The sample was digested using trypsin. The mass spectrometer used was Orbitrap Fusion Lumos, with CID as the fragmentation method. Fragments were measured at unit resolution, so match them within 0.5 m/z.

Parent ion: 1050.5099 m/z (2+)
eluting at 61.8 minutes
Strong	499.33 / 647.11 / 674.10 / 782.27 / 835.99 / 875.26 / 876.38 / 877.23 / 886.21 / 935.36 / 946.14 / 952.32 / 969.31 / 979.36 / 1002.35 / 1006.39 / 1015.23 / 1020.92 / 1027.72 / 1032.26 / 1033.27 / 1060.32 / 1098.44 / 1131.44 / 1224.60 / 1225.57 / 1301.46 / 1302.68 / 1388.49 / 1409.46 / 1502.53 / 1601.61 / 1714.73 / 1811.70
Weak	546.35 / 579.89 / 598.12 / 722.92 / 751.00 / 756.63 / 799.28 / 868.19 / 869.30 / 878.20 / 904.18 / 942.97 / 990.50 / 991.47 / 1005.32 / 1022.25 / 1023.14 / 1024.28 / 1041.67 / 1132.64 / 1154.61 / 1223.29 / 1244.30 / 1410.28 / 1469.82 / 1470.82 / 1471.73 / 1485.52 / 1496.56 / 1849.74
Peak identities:
| m/z | ion |
|---|---|
| 647.11 | y7 |
| 875.26 | y8 |
| 946.14 | y9 |
| 1060.32 | y10 |
| 1131.44 | y11 |
| 1301.46 | y13 |
| 1388.49 | y14 |
| 1502.53 | y15 |
| 1601.61 | y16 |
| 1714.73 | y17 |
| 942.97 | y19++ |
| 598.12 | b6 |
| 799.28 | b8 |
| 969.31 | b10 |
| 1154.61 | b12 |
| 1225.57 | b13 |
| 1811.70 | b18 |
| 1485.52 | y15-NH3 |
| 782.27 | b8-NH3 |
| 952.32 | b10-NH3 |
| 1041.67 | precursor-H2O++ |
| 876.38 | y8 13C |
Call: SQAVIVNSGIANAC[Nethylmaleimide]TGAEGGR
Conf.: almost certain, 99%
Alternative assignments: none in contention
Calculated mass: 2099.0066 Da
Explained intensity: 46%
Bond coverage: 12 of 20
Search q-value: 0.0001
Residues whose order the peaks leave open: S1-Q2, A3-V4, G9-I10, T15-E18, G19-R21